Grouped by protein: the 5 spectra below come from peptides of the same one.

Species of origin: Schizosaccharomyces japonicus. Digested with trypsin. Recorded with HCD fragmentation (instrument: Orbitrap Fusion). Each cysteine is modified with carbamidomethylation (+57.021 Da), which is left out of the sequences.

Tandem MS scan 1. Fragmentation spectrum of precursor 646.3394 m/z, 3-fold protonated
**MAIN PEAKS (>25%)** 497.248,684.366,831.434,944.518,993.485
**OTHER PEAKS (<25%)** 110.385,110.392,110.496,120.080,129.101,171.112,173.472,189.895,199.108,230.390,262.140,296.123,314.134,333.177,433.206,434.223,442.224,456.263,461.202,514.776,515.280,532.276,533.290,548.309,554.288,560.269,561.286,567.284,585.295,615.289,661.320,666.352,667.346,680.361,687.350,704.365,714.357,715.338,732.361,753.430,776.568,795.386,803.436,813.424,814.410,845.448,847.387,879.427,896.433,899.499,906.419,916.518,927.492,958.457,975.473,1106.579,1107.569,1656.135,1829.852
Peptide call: KNNVEVFLPTDFVTADK [confident]
Peak labels: 120.080 = imm F; 129.101 = y1-H2O; 171.112 = internal PT-CO; 199.108 = internal PT; 262.140 = y2; 296.123 = internal PTD-H2O; 314.134 = internal PTD; 333.177 = y3; 434.223 = y4; 461.202 = internal PTDF; 497.248 = y9(2+); 515.280 = y5-H2O; 533.290 = y5; 560.269 = internal PTDFV; 567.284 = b5-H2O; 585.295 = b5; 661.320 = internal PTDFVT; 666.352 = b6-H2O; 667.346 = b6-NH3; 680.361 = y6; 684.366 = b6; 795.386 = y7; 803.436 = a7; 813.424 = b7-H2O; 814.410 = b7-NH3; 831.434 = b7; 896.433 = y8; 916.518 = a8; 927.492 = b8-NH3; 944.518 = b8; 975.473 = y9-H2O; 993.485 = y9; 1106.579 = y10

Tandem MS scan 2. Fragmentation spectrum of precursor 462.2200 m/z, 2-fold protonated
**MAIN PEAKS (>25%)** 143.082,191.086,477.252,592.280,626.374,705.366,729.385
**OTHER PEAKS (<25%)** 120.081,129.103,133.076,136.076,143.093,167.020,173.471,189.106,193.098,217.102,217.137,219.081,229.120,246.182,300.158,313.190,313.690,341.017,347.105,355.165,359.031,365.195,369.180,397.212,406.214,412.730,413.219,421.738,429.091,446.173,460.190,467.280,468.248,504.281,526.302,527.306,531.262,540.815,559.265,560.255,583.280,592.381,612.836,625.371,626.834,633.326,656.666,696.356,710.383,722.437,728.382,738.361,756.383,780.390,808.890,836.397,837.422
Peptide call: SMLDACVK [confident]
Peak labels: 129.103 = y1-H2O; 191.086 = a2; 219.081 = b2; 229.120 = internal LD; 246.182 = y2; 300.158 = internal LDA; 347.105 = internal DAC; 406.214 = y3; 446.173 = internal DACV; 460.190 = internal LDAC; 477.252 = y4; 592.280 = y5; 705.366 = y6; 836.397 = y7

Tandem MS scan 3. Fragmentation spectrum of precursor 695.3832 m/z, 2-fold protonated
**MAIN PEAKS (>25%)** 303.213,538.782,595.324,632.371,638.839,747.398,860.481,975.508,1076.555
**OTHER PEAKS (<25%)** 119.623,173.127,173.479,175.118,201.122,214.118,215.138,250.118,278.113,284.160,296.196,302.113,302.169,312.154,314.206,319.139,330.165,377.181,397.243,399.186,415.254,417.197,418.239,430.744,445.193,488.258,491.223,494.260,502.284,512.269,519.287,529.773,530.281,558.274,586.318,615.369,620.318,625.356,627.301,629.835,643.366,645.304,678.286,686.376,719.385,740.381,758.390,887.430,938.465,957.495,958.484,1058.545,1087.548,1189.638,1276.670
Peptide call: LSITDIDLTDKR [confident]
Peak labels: 173.127 = a2; 175.118 = y1; 201.122 = b2; 215.138 = internal IT; 284.160 = internal SIT-H2O; 296.196 = b3-H2O; 302.169 = internal SIT; 303.213 = y2; 312.154 = internal ITD-H2O; 314.206 = b3; 330.165 = internal ITD; 397.243 = b4-H2O; 415.254 = b4; 417.197 = internal SITD; 418.239 = y3; 430.744 = y7(2+); 445.193 = internal TDID; 488.258 = y8(2+); 502.284 = a5; 512.269 = b5-H2O; 519.287 = y4; 529.773 = y9-H2O(2+); 530.281 = b5; 538.782 = y9(2+); 586.318 = y10-H2O(2+); 595.324 = y10(2+); 615.369 = a6; 625.356 = b6-H2O; 629.835 = y11-H2O(2+); 632.371 = y5; 638.839 = y11(2+); 643.366 = b6; 686.376 = precursor-H2O(2+); 740.381 = b7-H2O; 747.398 = y6; 758.390 = b7; 860.481 = y7; 957.495 = y8-H2O; 958.484 = y8-NH3; 975.508 = y8; 1058.545 = y9-H2O; 1076.555 = y9; 1087.548 = b10; 1189.638 = y10; 1276.670 = y11

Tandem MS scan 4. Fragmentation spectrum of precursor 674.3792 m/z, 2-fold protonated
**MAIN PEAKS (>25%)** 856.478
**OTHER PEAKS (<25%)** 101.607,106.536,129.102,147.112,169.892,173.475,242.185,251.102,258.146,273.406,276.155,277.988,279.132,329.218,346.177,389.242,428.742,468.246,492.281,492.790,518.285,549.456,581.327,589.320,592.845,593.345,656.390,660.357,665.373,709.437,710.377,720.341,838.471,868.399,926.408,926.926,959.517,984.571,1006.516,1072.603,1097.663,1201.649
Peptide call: YSLKPVAAELEK [confident]
Peak labels: 129.102 = y1-H2O; 147.112 = y1; 242.185 = internal LK; 251.102 = b2; 258.146 = y2-H2O; 276.155 = y2; 329.218 = internal SLK; 346.177 = b3-H2O; 389.242 = y3; 428.742 = y8(2+); 468.246 = internal PVAAE; 492.281 = b4; 492.790 = y9(2+); 518.285 = y4; 581.327 = internal PVAAEL; 589.320 = y5; 592.845 = y11(2+); 593.345 = y11(2+)+i; 660.357 = y6; 665.373 = precursor-H2O(2+); 838.471 = y8-H2O; 856.478 = y8; 959.517 = b9; 984.571 = y9; 1072.603 = b10; 1097.663 = y10; 1201.649 = b11

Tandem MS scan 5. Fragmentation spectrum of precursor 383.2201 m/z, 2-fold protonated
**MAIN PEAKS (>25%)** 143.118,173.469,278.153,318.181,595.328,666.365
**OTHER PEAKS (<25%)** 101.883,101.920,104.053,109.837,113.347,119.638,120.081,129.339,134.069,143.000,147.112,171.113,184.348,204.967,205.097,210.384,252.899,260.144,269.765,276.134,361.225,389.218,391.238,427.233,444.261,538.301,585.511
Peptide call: VAGFLMK [confident]
Peak labels: 104.053 = imm M; 120.081 = imm F; 143.118 = a2; 147.112 = y1; 171.113 = b2; 205.097 = internal GF; 260.144 = y2-H2O; 276.134 = internal AGF; 278.153 = y2; 318.181 = internal GFL; 389.218 = internal AGFL; 391.238 = y3; 538.301 = y4; 595.328 = y5; 666.365 = y6

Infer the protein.
Phosphoglycerate kinase (pgk1, B6K4U7).

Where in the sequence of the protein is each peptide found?
LSITDIDLTDKR (7-18), YSLKPVAAELEK (75-86), VAGFLMK (182-188), KNNVEVFLPTDFVTADK (272-288), SMLDACVK (351-358).

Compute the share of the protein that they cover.
covered=56; length=415 residues; coverage=13%